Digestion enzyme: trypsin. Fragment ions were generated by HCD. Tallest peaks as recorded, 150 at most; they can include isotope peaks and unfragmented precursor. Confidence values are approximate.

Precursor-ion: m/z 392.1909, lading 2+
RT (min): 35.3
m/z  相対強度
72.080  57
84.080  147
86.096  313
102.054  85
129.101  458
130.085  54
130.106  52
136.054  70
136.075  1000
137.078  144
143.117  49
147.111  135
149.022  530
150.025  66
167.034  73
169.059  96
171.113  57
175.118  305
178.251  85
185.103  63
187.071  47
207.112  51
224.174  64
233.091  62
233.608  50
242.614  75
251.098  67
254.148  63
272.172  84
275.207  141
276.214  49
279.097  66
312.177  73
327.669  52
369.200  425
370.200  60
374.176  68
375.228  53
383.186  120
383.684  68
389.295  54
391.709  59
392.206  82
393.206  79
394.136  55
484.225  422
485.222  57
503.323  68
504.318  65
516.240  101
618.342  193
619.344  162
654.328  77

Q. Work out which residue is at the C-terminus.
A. R (arginine).

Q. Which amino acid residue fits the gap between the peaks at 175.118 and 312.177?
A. They sit 137.059 apart, and that matches histidine (H) (residue mass 137.059).

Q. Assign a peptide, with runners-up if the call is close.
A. EGLDGHR
How sure: 99%

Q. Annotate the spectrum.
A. 175.118 y1, 312.177 y2, 369.200 y3, 484.225 y4, 242.614 y4^2, 654.328 y6, 327.669 y6^2, 187.071 b2, 233.608 y4-H2O^2, 169.059 b2-H2O, 102.054 a1, 383.186 prec-H2O^2, 86.096 imm. L/I, 370.200 y3+i